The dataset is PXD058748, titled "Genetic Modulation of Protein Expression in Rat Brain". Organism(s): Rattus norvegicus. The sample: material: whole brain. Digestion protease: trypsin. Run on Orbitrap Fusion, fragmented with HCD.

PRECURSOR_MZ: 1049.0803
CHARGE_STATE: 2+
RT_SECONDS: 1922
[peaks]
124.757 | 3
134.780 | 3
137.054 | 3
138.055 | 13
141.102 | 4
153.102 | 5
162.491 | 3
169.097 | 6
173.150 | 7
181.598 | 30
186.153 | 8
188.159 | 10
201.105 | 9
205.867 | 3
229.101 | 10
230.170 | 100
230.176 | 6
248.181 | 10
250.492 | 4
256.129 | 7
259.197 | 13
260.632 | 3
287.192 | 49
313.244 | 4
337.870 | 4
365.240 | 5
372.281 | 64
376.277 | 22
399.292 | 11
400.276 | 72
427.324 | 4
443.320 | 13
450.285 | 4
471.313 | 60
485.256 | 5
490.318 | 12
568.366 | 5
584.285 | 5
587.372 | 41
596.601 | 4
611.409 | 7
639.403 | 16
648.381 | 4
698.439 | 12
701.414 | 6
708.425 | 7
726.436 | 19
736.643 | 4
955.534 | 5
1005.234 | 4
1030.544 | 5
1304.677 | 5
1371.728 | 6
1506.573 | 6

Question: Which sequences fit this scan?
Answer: {"[TMT6plex]-GIAPASPMLGNASNPNK[TMT6plex]": "secure, 99%"}

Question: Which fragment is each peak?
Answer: 141.102 int AP-CO, 169.097 int AP, 201.105 int PM-CO, 229.101 int PM, 230.170 cleaved tag, 256.129 int PAS, 259.197 a1, 287.192 b1, 372.281 a2, 376.277 y1, 400.276 b2, 443.320 a3, 471.313 b3, 490.318 y2, 568.366 b4, 584.285 int PMLGNA, 587.372 y3, 611.409 a5, 639.403 b5, 698.439 a6, 701.414 y4, 708.425 b6-H2O, 726.436 b6, 1030.544 y8, 1371.728 y11

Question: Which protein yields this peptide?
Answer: MAP/microtubule affinity-regulating kinase 3 (Mark3, Q8VHF0), residues 464 to 480.

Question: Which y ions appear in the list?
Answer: y1, y2, y3, y4, y8 and y11.